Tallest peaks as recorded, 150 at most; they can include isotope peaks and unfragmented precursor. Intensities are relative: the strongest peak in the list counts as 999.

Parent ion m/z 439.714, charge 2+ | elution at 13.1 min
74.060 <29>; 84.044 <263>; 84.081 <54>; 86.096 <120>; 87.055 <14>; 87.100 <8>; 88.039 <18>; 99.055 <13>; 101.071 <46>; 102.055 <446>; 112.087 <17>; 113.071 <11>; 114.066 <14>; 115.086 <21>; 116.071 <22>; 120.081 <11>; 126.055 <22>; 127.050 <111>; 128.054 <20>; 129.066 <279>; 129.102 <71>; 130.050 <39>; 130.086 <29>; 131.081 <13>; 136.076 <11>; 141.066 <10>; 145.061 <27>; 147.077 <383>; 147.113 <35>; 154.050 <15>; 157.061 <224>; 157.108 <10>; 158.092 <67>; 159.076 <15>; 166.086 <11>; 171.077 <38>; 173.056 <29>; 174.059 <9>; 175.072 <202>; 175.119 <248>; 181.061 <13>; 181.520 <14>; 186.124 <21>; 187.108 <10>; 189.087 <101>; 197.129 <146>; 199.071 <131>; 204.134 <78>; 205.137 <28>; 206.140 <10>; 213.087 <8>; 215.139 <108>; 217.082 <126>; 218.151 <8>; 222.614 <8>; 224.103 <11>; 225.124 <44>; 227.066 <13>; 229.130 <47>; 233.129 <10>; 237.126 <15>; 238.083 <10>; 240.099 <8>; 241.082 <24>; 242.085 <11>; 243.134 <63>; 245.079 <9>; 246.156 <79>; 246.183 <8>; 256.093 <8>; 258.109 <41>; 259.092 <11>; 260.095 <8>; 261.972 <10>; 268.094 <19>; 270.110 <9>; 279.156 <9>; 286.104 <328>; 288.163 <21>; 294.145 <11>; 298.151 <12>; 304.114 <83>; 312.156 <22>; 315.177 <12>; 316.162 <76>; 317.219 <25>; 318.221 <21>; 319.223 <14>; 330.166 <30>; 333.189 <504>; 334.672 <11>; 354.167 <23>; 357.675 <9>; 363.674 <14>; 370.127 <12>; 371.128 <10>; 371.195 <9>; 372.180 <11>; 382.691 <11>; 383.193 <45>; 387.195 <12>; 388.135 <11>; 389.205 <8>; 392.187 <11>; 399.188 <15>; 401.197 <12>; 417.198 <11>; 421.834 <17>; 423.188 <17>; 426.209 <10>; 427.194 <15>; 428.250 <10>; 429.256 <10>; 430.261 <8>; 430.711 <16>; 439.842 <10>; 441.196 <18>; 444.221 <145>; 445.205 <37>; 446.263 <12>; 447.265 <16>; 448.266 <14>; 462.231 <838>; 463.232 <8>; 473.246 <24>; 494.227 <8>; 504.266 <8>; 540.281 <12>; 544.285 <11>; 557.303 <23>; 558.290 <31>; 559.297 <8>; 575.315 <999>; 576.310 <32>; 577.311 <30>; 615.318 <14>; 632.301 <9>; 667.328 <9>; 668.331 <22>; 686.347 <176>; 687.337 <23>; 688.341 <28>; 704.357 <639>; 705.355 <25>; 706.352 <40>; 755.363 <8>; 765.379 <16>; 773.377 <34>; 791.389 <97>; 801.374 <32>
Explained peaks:
84.04 immonium E-H2O
86.10 immonium L/I
87.10 immonium L/I+i
102.06 immonium E
112.09 immonium R-NH3
131.08 internal-SA-CO
141.07 internal-SA-H2O
147.08 a2
157.06 b2-H2O
157.11 y1-H2O
158.09 y1-NH3
159.08 internal-SA
175.07 b2
175.12 y1
189.09 internal-SE-CO
199.07 internal-SE-H2O
215.14 internal-EL-CO
217.08 internal-SE
222.61 y4-H2O²⁺
225.12 internal-EL-H2O
229.13 y2-NH3
243.13 internal-EL
246.16 y2
279.16 y5-H2O²⁺
286.10 b3-H2O
288.16 y5²⁺
304.11 b3
312.16 internal-SEL-H2O
315.18 y3-H2O
316.16 y3-NH3
330.17 internal-SEL
333.19 y3
354.17 internal-ELE-H2O
372.18 internal-ELE
387.20 y7-H2O²⁺
389.21 a4
399.19 b4-H2O
417.20 b4
430.71 parent-H2O²⁺
444.22 y4-H2O
445.21 y4-NH3
462.23 y4
463.23 y4+i
557.30 y5-H2O
558.29 y5-NH3
559.30 y5-NH3+i
575.32 y5
686.35 y6-H2O
687.34 y6-NH3
704.36 y6
705.36 y6+i
773.38 y7-H2O
791.39 y7
Putative peptide: SSELESAR - 0.99
Calculated mass: 877.4141 Da | Share of listed intensity explained: 76% | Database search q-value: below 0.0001 | Protein match: Uncharacterized protein (KIW84_074098, A0A9D4VSV0) | Location: 349-356

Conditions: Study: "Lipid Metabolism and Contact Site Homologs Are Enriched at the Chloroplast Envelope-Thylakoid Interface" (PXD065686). Sample: Lathyrus oleraceus. The sample: material: chloroplast membrane fraction; extract: sucrose gradient membrane fraction, in-gel tryptic digest. Protein cleavage by trypsin. Instrument = Orbitrap Eclipse.